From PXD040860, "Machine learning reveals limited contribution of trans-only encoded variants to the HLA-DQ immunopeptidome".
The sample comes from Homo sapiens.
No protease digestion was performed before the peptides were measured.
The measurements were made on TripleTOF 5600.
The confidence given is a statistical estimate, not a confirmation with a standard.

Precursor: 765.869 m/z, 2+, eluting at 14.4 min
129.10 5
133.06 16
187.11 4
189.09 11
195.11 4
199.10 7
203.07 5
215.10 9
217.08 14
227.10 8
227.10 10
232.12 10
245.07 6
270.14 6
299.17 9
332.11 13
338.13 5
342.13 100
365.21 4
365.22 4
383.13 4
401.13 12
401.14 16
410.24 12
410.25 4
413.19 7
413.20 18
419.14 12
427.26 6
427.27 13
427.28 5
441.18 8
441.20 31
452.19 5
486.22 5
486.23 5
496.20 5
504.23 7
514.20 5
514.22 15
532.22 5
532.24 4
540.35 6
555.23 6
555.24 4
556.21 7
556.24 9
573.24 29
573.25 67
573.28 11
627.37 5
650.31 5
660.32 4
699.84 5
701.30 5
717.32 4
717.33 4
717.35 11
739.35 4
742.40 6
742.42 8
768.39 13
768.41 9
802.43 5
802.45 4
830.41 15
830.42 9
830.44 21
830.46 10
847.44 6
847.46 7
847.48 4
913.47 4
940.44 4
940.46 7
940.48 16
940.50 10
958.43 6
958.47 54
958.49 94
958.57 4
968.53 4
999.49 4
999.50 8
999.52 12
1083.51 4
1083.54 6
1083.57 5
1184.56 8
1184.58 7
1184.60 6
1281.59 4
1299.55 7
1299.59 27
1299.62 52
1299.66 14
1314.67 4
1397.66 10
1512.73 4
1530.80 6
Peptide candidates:
1) SEDSIKGLQPEDVN	almost certain, 99%
PTMs: none
Formula: C63H103N17O27
Calculated mass: 1529.7209 Da
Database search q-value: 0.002
Precursor neutral mass: 1529.723 Da
Order not shown by the fragments: S1-E2, P10-E11
Fragment assignments:
133.06	y1
232.12	y2
573.25	y5
701.30	y6
999.50	y9
1314.67	y12
217.08	b2
332.11	b3
419.14	b4
532.22	b5
660.32	b6
717.33	b7
830.42	b8
958.49	b9
1184.58	b11
1299.59	b12
650.31	b12 2+
699.84	b13 2+
215.10	y2-NH3
555.24	y5-H2O
556.21	y5-NH3
401.13	b4-H2O
514.22	b5-H2O
940.48	b9-H2O
1281.59	b12-H2O
189.09	a2
504.23	a5
802.43	a8
299.17	GLQ internal
342.13	PED internal
427.26	KGLQ internal
441.20	PEDV internal